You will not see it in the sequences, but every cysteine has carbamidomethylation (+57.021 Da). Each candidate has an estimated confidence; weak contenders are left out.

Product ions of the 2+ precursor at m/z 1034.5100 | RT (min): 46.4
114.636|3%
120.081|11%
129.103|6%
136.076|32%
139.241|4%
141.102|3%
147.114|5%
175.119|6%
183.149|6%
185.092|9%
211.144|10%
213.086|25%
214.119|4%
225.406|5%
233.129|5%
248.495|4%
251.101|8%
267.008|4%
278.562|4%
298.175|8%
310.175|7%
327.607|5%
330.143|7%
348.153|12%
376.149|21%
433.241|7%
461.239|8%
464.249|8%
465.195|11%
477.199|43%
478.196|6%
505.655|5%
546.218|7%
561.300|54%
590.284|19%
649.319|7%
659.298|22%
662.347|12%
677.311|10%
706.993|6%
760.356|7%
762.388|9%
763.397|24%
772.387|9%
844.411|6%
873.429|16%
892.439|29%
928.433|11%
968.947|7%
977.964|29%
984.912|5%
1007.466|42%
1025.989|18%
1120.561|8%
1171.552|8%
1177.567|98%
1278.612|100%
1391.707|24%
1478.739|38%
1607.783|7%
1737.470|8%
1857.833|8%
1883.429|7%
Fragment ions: 175.119 is y1 +R, 464.249 is y4 +TST, 561.300 is y5 +P, 662.347 is y6 +T, 763.397 is y7 +T, 892.439 is y8 +E, 1007.466 is y9 +D, 1120.561 is y10 +L, 1177.567 is y11 +G, 1278.612 is y12 +T, 1391.707 is y13 +L, 1478.739 is y14 +S, 1607.783 is y15 +E, 977.964 is y18^2 +PSY, 211.144 is b2 +LP, 298.175 is b3 +S, 461.239 is b4 +Y, 590.284 is b5 +E, 677.311 is b6 +S, 968.947 is y18-H2O^2, 659.298 is b6-H2O, 772.387 is b7-H2O, 873.429 is b8-H2O, 183.149 is a2, 649.319 is a6, 1025.989 is parent-NH3^2, 185.092 is int PS, 251.101 is int SY, 330.143 is int PSY-H2O, 348.153 is int PSY, 477.199 is int PSYE, 136.076 is immonium Y
Candidate: LPSYESLTGLDETTPTSTR
Chance of being right: 99%
Calculated mass: 2067.0008 Da; Matched intensity: 76%; Protein: Transmembrane protein 51 (TMEM51, Q9NW97); Position in protein: 158-176; Measured neutral mass: 2067.005 Da; Order not shown by the fragments: T16-T18

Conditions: The sample comes from Homo sapiens. Note that fragmentation was by HCD.